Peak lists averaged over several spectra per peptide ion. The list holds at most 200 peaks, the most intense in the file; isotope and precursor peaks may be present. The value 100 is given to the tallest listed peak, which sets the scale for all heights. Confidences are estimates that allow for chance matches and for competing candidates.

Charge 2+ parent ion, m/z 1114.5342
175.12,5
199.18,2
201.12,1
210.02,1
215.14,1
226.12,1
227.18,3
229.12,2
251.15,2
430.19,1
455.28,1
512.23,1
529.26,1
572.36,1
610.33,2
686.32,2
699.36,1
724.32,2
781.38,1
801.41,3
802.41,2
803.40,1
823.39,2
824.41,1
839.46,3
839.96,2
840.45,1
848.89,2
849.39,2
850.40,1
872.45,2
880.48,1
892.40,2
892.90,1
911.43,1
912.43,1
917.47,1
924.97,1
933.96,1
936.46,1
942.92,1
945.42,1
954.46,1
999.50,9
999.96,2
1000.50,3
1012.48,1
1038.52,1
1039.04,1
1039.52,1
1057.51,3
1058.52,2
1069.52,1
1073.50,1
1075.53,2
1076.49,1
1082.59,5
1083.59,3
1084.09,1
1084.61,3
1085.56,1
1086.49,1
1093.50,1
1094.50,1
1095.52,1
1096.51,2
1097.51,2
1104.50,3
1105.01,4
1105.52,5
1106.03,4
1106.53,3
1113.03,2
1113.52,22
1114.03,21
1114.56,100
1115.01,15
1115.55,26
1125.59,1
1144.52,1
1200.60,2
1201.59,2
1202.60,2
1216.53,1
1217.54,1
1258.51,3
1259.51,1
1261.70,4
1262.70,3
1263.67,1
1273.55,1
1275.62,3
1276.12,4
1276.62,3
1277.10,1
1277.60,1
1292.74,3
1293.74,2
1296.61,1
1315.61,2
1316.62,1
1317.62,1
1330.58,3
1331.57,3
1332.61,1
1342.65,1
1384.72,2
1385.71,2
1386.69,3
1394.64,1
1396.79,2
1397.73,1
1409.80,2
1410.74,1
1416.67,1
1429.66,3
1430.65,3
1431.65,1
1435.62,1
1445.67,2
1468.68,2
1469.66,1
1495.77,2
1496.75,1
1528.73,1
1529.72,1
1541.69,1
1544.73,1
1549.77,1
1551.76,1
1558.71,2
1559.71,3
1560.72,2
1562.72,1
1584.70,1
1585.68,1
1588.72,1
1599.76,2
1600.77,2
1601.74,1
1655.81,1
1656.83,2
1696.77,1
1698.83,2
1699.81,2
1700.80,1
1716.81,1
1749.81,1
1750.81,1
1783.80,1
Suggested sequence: Q(+0.98)SDVVVAVVGEAQGMAHEASSR
Posterior probability: 90%
Lower-ranked matches: nothing close
Mods: deamidation on Q1 | Molecular formula: C91H150N28O35S | Share of listed intensity explained: 9% | Cleavages seen: 11 of 21 | Protein match: Periplasmic beta-glucosidase (bglX, P33363) | Position in protein: 501-522 | Protein's organism: Escherichia coli | Stretches of unproven order: Q1-V5, G14-A16, H17-S21
Marked peaks: 175.12 is y1, 512.23 is b5-H2O, 686.32 is y6, 880.48 is b9-H2O, 945.42 is y9, 1073.50 is y10, 1144.52 is y11, 1273.55 is y12, 1330.58 is y13, 1331.57 is y13 M+1, 1429.66 is y14, 1430.65 is y14 M+1, 1431.65 is y14 M+2, 1528.73 is y15, 1529.72 is y15 M+1, 1599.76 is y16, 1600.77 is y16 M+1, 1601.74 is y16 M+2, 1698.83 is y17, 1699.81 is y17 M+1, 1700.80 is y17 M+2

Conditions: The origin of the sample is Escherichia coli. Fragmentation = HCD.